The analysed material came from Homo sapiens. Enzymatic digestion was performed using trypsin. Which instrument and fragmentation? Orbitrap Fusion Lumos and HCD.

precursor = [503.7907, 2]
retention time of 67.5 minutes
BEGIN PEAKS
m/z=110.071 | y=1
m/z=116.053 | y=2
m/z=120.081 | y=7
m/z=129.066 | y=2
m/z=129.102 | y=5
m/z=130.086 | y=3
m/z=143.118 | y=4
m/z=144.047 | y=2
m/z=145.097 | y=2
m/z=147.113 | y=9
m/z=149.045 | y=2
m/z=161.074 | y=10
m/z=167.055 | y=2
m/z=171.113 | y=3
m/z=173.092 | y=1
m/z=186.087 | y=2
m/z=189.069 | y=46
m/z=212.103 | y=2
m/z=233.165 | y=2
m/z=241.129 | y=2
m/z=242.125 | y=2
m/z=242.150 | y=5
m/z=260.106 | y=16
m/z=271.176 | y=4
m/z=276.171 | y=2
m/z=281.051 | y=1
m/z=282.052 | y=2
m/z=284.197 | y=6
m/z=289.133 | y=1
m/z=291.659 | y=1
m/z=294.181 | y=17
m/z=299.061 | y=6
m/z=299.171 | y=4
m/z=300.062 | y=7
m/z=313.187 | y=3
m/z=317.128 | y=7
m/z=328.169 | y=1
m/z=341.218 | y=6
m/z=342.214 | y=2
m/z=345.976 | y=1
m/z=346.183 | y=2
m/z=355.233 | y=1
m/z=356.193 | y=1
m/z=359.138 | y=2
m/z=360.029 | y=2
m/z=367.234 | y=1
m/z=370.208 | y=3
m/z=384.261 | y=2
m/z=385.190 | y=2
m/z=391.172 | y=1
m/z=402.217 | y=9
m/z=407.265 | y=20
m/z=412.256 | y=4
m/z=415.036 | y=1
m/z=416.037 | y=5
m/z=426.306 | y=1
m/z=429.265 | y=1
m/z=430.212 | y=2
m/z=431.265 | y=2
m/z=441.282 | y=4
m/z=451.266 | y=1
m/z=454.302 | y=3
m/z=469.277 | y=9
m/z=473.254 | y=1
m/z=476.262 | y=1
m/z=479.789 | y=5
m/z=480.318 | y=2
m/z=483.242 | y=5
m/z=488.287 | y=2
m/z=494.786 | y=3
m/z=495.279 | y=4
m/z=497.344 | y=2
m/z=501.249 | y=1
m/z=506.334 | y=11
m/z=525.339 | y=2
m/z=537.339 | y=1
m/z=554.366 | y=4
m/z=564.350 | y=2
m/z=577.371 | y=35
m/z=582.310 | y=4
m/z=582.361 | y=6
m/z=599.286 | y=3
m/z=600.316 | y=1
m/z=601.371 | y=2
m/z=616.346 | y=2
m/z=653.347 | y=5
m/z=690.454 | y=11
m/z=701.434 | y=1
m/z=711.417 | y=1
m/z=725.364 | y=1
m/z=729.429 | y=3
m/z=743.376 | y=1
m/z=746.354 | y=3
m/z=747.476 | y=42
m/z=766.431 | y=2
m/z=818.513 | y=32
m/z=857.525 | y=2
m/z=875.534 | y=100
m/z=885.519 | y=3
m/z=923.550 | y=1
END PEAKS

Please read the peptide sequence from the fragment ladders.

Precursor m/z 503.7907 at 2+ works out to 1005.567 Da neutral mass.

y series, read from the C-terminus, beginning at water plus a proton (19.018):
y1 147.113: +128.095 = K
y2 294.181: +147.068 = F
y3 407.265: +113.084 = L/I
y4 506.334: +99.069 = V
y5 577.371: +71.037 = A
y6 690.454: +113.083 = L/I
y7 747.476: +57.022 = G
y8 818.513: +71.037 = A
y9 875.534: +57.021 = G
End of the y ladder to MH+: 131.04 = M

b ions: N-terminus first, starting mass one proton (1.007):
b2 189.069: +188.062 = a gap (could be G + M, or S + T, in either order)
b3 260.106: +71.037 = A
b4 317.128: +57.022 = G
b5 430.212: +113.084 = L/I
b6 501.249: +71.037 = A
b7 600.316: +99.067 = V
MH+ - H2O - last b ion: 388.25 = a gap, not read here

Match = MGAGIAVLFK, mass (calc.) = 1005.568 Da. Caveat: nothing in these steps tells L from I.

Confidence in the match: almost certain
Peak identities:
120.081: imm F
129.066: int. GA
129.102: y1-H2O
130.086: y1-NH3
143.118: int. GI-CO
147.113: y1
161.074: a2
171.113: int. GI
186.087: int. GAG
189.069: b2
242.150: int. AGI
260.106: b3
276.171: y2-H2O
284.197: int. IAV
289.133: a4
294.181: y2
299.171: int. GAGI
313.187: int. AGIA
317.128: b4
341.218: int. GIAV
402.217: a5
407.265: y3
430.212: b5
431.265: int. AVLF
473.254: a6
483.242: b6-H2O
494.786: parent-H2O^2
495.279: parent-NH3^2
501.249: b6
506.334: y4
577.371: y5
582.310: b7-H2O
600.316: b7
690.454: y6
747.476: y7
818.513: y8
875.534: y9